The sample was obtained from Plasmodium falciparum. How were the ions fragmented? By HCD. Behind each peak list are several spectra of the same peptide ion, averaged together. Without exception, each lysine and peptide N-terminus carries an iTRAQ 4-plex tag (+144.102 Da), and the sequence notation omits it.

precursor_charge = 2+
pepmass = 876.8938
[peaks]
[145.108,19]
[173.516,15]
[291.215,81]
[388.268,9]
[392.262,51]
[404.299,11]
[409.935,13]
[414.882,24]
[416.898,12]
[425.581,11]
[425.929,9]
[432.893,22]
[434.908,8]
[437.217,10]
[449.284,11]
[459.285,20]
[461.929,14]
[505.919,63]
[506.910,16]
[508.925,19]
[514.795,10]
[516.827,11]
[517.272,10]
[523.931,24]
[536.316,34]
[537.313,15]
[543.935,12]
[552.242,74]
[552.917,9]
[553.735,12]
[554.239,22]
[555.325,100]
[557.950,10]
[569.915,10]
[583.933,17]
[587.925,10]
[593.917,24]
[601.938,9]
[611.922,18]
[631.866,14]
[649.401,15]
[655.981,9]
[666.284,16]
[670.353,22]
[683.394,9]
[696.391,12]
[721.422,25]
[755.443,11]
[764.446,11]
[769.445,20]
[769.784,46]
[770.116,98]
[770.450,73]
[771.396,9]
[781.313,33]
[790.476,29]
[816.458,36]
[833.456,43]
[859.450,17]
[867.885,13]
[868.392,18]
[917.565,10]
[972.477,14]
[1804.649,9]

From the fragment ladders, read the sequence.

The precursor's neutral mass is 1751.773 Da, given m/z 876.8938 and charge 2+.

The y series goes from the C-terminus, and its starting value is water plus a proton (19.018):
y1 291.215: +272.197 = K(+144.10)
y2 392.262: +101.047 = T
y3 555.325: +163.063 = Y
y4 670.353: +115.028 = D
y5 771.396: +101.043 = T
y7 972.477: +201.081 = perhaps N + S (order unknown)
Beyond the last y ion, up to the whole peptide (MH+): 780.30 = a gap, left open

Beginning at a proton (1.007), read the b ions from the N-terminus:
b2 437.217: +436.210 = perhaps E + Y, after taking off the terminal +144.10 (order unknown)
b3 552.242: +115.025 = D
b4 666.284: +114.042 = N
b5 781.313: +115.029 = D

Putting the steps together: {436.210}DND{201.081}TDYTK. This is not a full sequence.

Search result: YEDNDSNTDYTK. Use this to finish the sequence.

436.210 = [iTRAQ4plex]-YE (calculated 436.208)
201.081 = SN (calculated 201.075)
Its calculated mass is 1751.773 Da, and the precursor gives 1751.773.

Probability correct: 99%
Identified fragments: whole tag at 145.108; y(1) at 291.215; y(2) at 392.262; b(2) at 437.217; y(3)-H2O at 537.313; b(3) at 552.242; y(3) at 555.325; b(4) at 666.284; y(4) at 670.353; y(5) at 771.396; b(5) at 781.313; parent-H2O++ at 867.885; parent-H2O++ M+1 at 868.392; y(7) at 972.477